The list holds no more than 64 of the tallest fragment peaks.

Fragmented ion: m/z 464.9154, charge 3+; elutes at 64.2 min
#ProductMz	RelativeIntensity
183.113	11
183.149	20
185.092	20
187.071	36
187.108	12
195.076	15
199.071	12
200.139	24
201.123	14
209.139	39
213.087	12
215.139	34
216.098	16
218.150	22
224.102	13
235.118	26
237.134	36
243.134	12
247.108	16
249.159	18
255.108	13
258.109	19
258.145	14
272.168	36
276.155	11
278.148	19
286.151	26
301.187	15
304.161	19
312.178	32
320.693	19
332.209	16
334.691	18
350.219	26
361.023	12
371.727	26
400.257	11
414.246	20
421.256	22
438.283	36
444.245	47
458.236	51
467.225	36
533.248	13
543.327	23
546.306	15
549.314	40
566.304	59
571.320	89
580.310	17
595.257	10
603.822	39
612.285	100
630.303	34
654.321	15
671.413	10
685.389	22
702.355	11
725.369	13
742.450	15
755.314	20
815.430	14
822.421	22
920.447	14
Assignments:
  312.178 y2 +HR
  612.285 y5 +GNE
  725.369 y6 +I
  822.421 y7 +P
  546.306 y9++ +RI
  603.822 y10++ +D
  187.108 b2 +SV
  458.236 b4 +DR
  571.320 b5 +I
  334.691 b6++ +P
  595.257 y5-NH3
  543.327 a5
Assignment: SVDRIPIGNEHR (99%)
Calculated monoisotopic mass: 1391.7270 Da | Mass error: -1.9 ppm | Matched intensity: 27% | Source protein: Branched-chain-amino-acid aminotransferase (ilvE, Q8KC21) | Position in protein: 264-275 | Neutral mass: 1391.724 Da | Residues the ladder does not order: S1-V2, G8-E10, H11-R12
Probably co-isolated: HVIAQVNPNM(ox)PR [z=3] - b2 237.134, b3 350.219, b4 421.256, y4 533.248, b5 549.314, y5 630.303

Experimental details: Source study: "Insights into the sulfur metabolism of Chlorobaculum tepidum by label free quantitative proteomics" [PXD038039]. Derived from Chlorobaculum tepidum TLS. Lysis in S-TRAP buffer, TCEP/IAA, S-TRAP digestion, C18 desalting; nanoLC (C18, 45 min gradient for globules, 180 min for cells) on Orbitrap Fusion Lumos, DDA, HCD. Recorded for this sample: material: whole cell lysate; time: 40 hours post incubation. Cleavage enzyme: trypsin. Fragmentation type: HCD.